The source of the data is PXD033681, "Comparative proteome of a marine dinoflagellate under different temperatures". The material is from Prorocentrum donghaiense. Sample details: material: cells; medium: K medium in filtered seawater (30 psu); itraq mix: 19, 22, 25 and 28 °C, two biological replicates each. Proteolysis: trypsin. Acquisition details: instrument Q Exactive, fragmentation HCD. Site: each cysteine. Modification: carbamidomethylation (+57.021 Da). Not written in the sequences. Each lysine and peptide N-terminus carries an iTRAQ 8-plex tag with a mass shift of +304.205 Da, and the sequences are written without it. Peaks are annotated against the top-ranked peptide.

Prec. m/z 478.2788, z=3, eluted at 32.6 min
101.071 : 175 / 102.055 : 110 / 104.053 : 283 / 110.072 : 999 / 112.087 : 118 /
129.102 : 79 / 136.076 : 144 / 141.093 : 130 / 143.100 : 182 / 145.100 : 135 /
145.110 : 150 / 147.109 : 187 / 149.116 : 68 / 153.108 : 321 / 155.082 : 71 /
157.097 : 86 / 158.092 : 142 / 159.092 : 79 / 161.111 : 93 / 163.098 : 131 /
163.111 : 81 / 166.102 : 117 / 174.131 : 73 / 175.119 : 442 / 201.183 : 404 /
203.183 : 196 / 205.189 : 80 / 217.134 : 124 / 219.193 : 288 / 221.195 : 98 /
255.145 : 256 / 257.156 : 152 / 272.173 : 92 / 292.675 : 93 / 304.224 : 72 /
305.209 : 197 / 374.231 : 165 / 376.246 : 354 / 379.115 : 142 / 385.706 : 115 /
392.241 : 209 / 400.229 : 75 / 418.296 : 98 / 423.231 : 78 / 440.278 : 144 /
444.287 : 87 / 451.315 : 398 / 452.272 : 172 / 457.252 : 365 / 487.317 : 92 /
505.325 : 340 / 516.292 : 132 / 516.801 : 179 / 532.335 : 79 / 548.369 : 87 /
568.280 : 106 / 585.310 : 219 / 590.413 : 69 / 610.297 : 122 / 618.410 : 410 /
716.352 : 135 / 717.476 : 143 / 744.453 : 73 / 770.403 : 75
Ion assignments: 175.119 [y1]; 618.410 [b3]; 457.252 [y5]; 505.325 [b2]; 104.053 [immonium M]; 255.145 [y2-NH3]; 585.310 [y6]; 392.241 [b1]; 305.209 [cleaved tag]; 101.071 [immonium Q]; 717.476 [b4]; 158.092 [y1-NH3]; 716.352 [y7]; 112.087 [immonium R-NH3]; 568.280 [y6-NH3]; 487.317 [b2-H2O]; 272.173 [y2]; 400.229 [y4]; 590.413 [a3]
Candidates, best first: {"SLLVMQGGAPR": "confident, 99%"}
Modifications: only the fixed ones
Formula: C55[13C]7H109N18[15N]O17S
Theoretical neutral mass: 1431.8175 Da
Error: -2.0 ppm
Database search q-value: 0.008
Protein match: EF-hand domain-containing protein (PCOR1329_LOCUS76909, A0ABN9XMU2)
Location: 133-143
Residues the ladder does not order: G8-A9